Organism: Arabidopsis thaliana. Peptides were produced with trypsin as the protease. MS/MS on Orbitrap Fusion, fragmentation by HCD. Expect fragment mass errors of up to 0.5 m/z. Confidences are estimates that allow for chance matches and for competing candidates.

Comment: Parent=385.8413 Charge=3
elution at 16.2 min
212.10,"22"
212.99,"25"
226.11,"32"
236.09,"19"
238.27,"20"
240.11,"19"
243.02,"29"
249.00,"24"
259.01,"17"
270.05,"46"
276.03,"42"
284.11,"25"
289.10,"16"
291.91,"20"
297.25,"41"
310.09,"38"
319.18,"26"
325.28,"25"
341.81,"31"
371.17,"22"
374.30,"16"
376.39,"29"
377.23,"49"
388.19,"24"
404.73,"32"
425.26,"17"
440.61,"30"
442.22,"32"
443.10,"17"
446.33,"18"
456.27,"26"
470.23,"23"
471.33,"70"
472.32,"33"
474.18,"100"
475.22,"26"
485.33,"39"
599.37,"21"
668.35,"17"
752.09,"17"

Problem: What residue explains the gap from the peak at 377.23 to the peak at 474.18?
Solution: The difference is 96.95, which corresponds to proline (P), residue mass 97.05.

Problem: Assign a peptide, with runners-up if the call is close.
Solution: {"DPAGM(+15.99)GHPTEK": "99%"}

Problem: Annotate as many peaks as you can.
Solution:
b2: 212.99
y2: 276.03
b3: 284.11
b7 2+: 341.81
y3: 377.23
b9 2+: 440.61
y4: 474.18
y4 13C: 475.22
y6: 668.35

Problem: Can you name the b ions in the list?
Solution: b2, b3, b7 and b9.